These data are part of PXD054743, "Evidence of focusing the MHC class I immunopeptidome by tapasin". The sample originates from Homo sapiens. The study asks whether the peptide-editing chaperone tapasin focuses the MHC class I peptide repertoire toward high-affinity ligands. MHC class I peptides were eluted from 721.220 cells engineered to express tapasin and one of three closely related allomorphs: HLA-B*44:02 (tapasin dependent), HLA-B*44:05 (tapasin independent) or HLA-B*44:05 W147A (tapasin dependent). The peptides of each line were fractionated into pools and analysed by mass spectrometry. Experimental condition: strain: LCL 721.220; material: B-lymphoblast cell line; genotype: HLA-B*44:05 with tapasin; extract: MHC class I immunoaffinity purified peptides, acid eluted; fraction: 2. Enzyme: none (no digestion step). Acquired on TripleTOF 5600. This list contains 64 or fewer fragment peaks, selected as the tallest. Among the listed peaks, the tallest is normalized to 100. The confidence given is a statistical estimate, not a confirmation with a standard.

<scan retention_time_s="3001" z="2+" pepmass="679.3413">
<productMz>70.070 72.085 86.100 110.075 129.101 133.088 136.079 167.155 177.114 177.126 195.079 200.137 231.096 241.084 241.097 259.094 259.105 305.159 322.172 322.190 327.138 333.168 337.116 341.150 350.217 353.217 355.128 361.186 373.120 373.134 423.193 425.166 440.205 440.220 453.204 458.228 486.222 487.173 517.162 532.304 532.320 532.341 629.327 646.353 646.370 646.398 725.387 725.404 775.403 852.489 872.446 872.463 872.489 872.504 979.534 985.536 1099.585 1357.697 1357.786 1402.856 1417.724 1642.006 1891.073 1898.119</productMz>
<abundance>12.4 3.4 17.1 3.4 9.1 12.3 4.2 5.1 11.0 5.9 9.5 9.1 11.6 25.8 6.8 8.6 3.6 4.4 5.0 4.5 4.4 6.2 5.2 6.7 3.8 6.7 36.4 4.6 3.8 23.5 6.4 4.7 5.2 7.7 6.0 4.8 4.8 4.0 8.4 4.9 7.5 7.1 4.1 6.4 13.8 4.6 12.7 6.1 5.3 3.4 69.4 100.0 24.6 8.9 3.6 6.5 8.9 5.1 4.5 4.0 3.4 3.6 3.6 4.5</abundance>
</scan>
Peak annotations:
322.190 y2 +RF
532.320 y4 +PL
646.370 y5 +N
775.403 y6 +E
872.463 y7 +P
985.536 y8 +I
1099.585 y9 +N
259.094 b2 +EE
373.134 b3 +N
486.222 b4 +I
305.159 y2-NH3
241.084 b2-H2O
355.128 b3-H2O
231.096 a2
Putative peptide: EENIPENPLRF
Estimated probability: 0.99
Backbone bonds with an ion: 7 of 10
Protein match: Signal transducer and activator of transcription 2 (STAT2, P52630)
Taxon: Homo sapiens
Precursor neutral mass: 1356.668 Da